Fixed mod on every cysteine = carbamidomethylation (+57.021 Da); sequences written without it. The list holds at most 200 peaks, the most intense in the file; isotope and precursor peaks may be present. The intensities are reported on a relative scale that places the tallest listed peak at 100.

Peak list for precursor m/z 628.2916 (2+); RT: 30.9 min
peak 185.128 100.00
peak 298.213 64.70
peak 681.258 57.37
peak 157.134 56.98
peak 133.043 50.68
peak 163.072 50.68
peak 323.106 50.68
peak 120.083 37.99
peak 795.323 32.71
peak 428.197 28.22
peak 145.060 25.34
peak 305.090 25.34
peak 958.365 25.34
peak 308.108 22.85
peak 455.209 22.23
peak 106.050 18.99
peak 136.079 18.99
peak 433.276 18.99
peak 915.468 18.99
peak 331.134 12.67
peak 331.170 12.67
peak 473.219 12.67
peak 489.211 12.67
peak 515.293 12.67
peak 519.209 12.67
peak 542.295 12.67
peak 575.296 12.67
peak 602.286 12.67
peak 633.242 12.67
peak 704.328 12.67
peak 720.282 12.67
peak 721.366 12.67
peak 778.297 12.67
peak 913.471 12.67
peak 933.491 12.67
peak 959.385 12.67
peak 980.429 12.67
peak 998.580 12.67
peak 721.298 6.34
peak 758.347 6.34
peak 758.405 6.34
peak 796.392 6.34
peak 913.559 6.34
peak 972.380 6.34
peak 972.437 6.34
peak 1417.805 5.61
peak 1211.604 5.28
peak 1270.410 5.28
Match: AILYGGPGGFCGS (secure, 99%)
Error: -1.3 ppm | Protein match: Uncharacterized protein LOC101489886 (LOC101489886, A0A1S3EH34) | Measured neutral mass: 1254.569 Da | Residues the ladder does not order: A1-I2, P7-F10
Identified fragments: y1 at 106.050, immonium F at 120.083, immonium C(cam) at 133.043, immonium Y at 136.079, y2-H2O at 145.060, a2 at 157.134, y2 at 163.072, b2 at 185.128, b3 at 298.213, y3-H2O at 305.090, int. FC at 308.108, y3 at 323.106, y7 at 681.258, y8-H2O at 720.282, y9 at 795.323, b10-H2O at 915.468, b10 at 933.491, y10 at 958.365

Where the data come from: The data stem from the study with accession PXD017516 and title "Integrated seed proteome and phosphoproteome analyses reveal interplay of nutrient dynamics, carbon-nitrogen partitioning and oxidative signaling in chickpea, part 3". The sample comes from Cicer arietinum. Experimental condition: material: seed; extract: TiO2 phosphopeptide enrichment. The digesting enzyme was trypsin. Which instrument? TripleTOF 6600.